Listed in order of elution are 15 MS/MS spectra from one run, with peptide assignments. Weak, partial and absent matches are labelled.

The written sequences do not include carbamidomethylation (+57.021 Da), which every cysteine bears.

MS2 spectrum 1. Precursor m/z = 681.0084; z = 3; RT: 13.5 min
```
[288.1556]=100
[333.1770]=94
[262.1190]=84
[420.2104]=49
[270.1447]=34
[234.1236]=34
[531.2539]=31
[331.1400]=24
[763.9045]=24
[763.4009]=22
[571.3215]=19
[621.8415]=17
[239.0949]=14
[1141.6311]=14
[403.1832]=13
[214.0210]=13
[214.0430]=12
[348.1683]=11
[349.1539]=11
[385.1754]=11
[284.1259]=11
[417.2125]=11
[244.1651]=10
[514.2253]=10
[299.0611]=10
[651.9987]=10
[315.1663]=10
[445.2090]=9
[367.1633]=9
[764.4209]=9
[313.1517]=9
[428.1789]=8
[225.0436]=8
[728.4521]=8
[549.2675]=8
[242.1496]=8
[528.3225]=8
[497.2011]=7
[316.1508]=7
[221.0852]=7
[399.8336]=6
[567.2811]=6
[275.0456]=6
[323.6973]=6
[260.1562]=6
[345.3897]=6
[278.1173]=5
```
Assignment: SPQSDPADTPTNTK[+72.0211]QRPK selected as M+1 - low, 40%
Ions assigned: 244.1651 [y2 +PK]; 528.3225 [y4 +QR]; 728.4521 [y5 +K[+72.0211]]; 1141.6311 [y9]; 571.3215 [y9++]; 621.8415 [y10++ +T]; 763.4009 [y13++ +PAD]; 313.1517 [b3 +SPQ]; 497.2011 [b5-H2O]; 763.9045 [y13++ isotope]

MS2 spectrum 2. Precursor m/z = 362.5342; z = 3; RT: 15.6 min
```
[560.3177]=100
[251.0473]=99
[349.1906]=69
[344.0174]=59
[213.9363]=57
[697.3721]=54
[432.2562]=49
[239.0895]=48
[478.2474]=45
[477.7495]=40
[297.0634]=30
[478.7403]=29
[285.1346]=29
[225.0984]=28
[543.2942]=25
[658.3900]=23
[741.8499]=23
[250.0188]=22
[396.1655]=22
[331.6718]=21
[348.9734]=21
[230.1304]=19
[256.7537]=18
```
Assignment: LQFHQK[+72.0211]GR - low, 40%
Ions assigned: 432.2562 [y3 +K[+72.0211]GR]; 560.3177 [y4 +Q]; 697.3721 [y5 +H]; 349.1906 [y5++]; 543.2942 [y4-NH3]; 478.2474 [y7-NH3++]

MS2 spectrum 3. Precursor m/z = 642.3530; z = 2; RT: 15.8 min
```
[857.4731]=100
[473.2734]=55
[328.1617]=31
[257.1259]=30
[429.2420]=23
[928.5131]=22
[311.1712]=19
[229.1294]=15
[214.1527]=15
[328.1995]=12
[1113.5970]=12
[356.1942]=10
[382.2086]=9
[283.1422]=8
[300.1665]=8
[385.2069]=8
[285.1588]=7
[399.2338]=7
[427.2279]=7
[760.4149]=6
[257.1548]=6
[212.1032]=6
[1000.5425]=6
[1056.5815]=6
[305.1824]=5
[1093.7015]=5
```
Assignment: VAGGAAPSK[+72.0211]PASAK - medium, 75%
Ions assigned: 305.1824 [y3 +SAK]; 473.2734 [y5 +PA]; 760.4149 [y7 +SK[+72.0211]]; 857.4731 [y8 +P]; 429.2420 [y8++]; 928.5131 [y9 +A]; 1056.5815 [y11 +GA]; 1113.5970 [y12 +G]; 285.1588 [b4]; 356.1942 [b5 +A]; 427.2279 [b6 +A]; 328.1995 [a5]; 399.2338 [a6]; 257.1259 [internal AGGA]; 385.2069 [internal PSK[+72.0211]]

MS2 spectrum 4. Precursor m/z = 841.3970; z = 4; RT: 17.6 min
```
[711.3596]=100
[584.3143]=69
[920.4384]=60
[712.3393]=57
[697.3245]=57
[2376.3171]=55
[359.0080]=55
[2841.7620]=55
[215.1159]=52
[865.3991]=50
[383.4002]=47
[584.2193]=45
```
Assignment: TGNGGAQSQHQNVNQGPTCNVGSK[+72.0211]GVGAGNHGAK selected as M+2 - very low, 35%
Ions assigned: 711.3596 [y8]; 920.4384 [y19++]; 697.3245 [b14++]

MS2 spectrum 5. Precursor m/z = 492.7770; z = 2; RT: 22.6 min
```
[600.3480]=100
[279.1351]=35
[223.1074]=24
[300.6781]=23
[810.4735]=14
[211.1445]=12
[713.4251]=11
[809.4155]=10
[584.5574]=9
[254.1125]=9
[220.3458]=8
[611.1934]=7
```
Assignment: SSPLPAK[+72.0211]GR - very low, 35%
Ions assigned: 600.3480 [y5]; 300.6781 [y5++]; 713.4251 [y6 +L]; 810.4735 [y7 +P]; 254.1125 [b3-H2O]; 211.1445 [internal PL]

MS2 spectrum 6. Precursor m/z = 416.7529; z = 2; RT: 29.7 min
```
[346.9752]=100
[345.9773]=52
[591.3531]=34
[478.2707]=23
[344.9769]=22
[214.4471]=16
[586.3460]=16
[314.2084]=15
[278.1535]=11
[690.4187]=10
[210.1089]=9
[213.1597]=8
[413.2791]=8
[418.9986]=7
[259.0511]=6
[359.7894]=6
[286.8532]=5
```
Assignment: AAVLK[+72.0211]MK - medium, 75%
Ions assigned: 278.1535 [y2 +MK]; 478.2707 [y3 +K[+72.0211]]; 591.3531 [y4 +L]; 690.4187 [y5 +V]; 413.2791 [internal VLK[+72.0211]]

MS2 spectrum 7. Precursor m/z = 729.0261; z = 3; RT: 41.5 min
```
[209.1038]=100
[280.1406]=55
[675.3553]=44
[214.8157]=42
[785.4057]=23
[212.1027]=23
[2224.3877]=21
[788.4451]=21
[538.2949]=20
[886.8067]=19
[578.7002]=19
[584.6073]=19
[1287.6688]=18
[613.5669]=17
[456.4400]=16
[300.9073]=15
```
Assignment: AHAYGDPNAGLNSQLHYK[+72.0211]R selected as M+1 - low, 40%
Ions assigned: 538.2949 [y3 +YK[+72.0211]R]; 675.3553 [y4 +H]; 788.4451 [y5 +L]; 1287.6688 [y10]; 785.4057 [y13++ +PNA]; 209.1038 [b2 +AH]; 280.1406 [b3 +A]; 212.1027 [internal PN]

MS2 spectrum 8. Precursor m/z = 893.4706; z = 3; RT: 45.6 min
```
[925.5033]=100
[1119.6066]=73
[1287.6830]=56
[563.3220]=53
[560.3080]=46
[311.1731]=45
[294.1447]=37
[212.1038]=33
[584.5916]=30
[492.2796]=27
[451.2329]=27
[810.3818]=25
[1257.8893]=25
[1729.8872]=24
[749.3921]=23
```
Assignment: NPVSAGGSSAPPPK[+72.0211]APAPPPKPETPEK selected as M+1 - low, 40%
Ions assigned: 925.5033 [y8]; 1119.6066 [y10 +PP]; 560.3080 [y10++]; 212.1038 [b2 +NP]; 311.1731 [b3 +V]; 294.1447 [b3-NH3]; 451.2329 [b5-H2O]; 810.3818 [b10-H2O]; 492.2796 [internal PPPK[+72.0211]]; 563.3220 [internal PPPK[+72.0211]A]

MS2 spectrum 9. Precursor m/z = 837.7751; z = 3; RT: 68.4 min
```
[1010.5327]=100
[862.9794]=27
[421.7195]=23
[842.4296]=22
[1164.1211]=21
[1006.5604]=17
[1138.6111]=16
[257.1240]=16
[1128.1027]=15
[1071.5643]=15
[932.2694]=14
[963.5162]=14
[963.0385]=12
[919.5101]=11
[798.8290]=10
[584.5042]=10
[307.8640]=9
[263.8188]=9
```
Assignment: GQANESK[+72.0211]TASTLLKPAPSGLPSER - low, 40%
Ions assigned: 842.4296 [y8]; 421.7195 [y8++]; 1010.5327 [y10 +PA]; 1138.6111 [y11 +K]; 862.9794 [y17++]; 963.0385 [y18++ +K[+72.0211]]; 1006.5604 [y19++ +S]; 1128.1027 [y21++ +NE]; 257.1240 [b3 +GQA]

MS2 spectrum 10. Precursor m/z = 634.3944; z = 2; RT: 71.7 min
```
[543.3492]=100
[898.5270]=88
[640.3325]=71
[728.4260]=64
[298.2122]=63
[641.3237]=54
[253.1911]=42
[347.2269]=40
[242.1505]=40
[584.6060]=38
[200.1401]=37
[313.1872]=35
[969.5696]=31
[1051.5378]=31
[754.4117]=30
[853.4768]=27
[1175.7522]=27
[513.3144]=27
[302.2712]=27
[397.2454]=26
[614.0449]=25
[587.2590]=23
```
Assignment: LALAGIGQPVK[+72.0211]K selected as M+1 - very low, 35%; else LALAGIGQPVKK[+72.0211] selected as M+1 - very low, 5%
Ions assigned (top candidate): 347.2269 [y2 +K[+72.0211]K]; 543.3492 [y4 +PV]; 728.4260 [y6 +GQ]; 898.5270 [y8 +GI]; 969.5696 [y9 +A]; 298.2122 [b3 +LAL]; 242.1505 [internal LAG]; 313.1872 [internal ALAG]; 397.2454 [internal PVK[+72.0211]]

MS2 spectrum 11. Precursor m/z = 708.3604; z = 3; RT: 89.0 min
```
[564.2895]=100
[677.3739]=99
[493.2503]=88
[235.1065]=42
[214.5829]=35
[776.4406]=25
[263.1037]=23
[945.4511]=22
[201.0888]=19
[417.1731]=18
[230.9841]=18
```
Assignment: SSGSGAGK[+72.0211]GAVSAEQVIAGFNR selected as M+1 - low, 40%
Ions assigned: 493.2503 [y4]; 564.2895 [y5 +A]; 677.3739 [y6 +I]; 776.4406 [y7 +V]; 201.0888 [internal AE]

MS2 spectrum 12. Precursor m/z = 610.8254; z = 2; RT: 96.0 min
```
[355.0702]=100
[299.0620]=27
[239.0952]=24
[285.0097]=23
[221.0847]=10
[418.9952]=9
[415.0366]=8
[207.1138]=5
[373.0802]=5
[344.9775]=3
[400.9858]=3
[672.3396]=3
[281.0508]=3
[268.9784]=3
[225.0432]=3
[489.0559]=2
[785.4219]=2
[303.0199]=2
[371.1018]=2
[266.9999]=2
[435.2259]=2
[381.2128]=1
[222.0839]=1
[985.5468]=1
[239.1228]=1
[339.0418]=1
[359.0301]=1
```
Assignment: SFK[+72.0211]LSGFSFK selected as M+1 - low, 40%
Ions assigned: 381.2128 [y3 +SFK]; 672.3396 [y6 +SGF]; 785.4219 [y7 +L]; 985.5468 [y8 +K[+72.0211]]; 435.2259 [b3 +SFK[+72.0211]]; 207.1138 [a2]

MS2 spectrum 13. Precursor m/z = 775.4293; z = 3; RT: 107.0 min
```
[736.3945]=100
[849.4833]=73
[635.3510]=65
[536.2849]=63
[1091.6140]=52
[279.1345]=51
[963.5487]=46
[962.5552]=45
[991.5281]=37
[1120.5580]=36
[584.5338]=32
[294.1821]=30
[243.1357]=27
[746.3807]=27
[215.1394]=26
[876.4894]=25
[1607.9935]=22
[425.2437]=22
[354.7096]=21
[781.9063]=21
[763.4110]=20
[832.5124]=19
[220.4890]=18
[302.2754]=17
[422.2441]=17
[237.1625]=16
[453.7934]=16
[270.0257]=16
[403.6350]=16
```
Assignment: LHEK[+72.0211]GVLLEIEDLQVNQFK - medium, 75%
Ions assigned: 294.1821 [y2 +FK]; 422.2441 [y3 +Q]; 536.2849 [y4 +N]; 635.3510 [y5 +V]; 763.4110 [y6 +Q]; 876.4894 [y7 +L]; 991.5281 [y8 +D]; 1120.5580 [y9 +E]; 736.3945 [b6]; 849.4833 [b7 +L]; 425.2437 [b7++]; 962.5552 [b8 +L]; 1091.6140 [b9 +E]; 746.3807 [y6-NH3]; 215.1394 [internal LE-CO]; 243.1357 [internal LE]

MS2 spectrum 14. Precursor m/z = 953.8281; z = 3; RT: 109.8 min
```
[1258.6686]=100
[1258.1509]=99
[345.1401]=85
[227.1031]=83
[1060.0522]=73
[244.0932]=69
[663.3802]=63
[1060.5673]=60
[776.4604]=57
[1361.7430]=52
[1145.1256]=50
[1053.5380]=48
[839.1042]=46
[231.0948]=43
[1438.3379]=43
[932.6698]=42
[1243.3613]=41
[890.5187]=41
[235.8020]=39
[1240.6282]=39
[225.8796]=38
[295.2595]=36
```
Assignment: GGETPEGLATSVVHYGAGAK[+72.0211]ELGAFLQK - very low, 35%
Ions assigned: 663.3802 [y6]; 776.4604 [y7 +L]; 1361.7430 [y13]; 1060.0522 [y20++]; 1145.1256 [y22++ +GL]; 1258.1509 [y24++ +PE]; 244.0932 [b3 +GGE]; 345.1401 [b4 +T]; 227.1031 [internal PE]; 231.0948 [internal ET]

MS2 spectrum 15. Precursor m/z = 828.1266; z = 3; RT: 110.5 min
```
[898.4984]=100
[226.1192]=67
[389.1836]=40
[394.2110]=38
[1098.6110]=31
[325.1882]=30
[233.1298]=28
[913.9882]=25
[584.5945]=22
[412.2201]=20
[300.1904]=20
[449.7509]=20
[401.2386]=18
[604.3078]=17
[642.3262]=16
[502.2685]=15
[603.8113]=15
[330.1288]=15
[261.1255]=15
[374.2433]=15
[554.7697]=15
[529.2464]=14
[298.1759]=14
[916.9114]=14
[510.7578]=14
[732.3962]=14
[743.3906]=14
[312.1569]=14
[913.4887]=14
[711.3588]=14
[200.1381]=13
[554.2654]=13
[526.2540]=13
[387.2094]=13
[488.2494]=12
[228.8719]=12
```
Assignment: VK[+72.0211]TPSFGISAPQVSIPDVNVNLK - low, 40%
Ions assigned: 374.2433 [y3 +NLK]; 898.4984 [y8]; 449.7509 [y8++]; 1098.6110 [y10 +SI]; 300.1904 [b2 +VK[+72.0211]]; 401.2386 [b3 +T]; 732.3962 [b6 +PSF]; 298.1759 [internal SIP]; 312.1569 [internal PDV]; 325.1882 [internal PQV]; 389.1836 [internal PSFG]; 412.2201 [internal PQVS]; 502.2685 [internal PSFGI]

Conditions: The material is from Homo sapiens. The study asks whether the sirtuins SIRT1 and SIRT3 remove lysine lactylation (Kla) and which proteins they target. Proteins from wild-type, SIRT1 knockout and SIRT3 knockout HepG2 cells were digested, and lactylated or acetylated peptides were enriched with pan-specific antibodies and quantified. The sample: strain: HepG2; material: cells; health: hepatoblastoma; genotype: SIRT1 knockout; extract: lysine lactylation peptide enrichment (pan anti-Kla). Protease for the digest: trypsin. Recorded with HCD fragmentation (instrument: Q Exactive HF).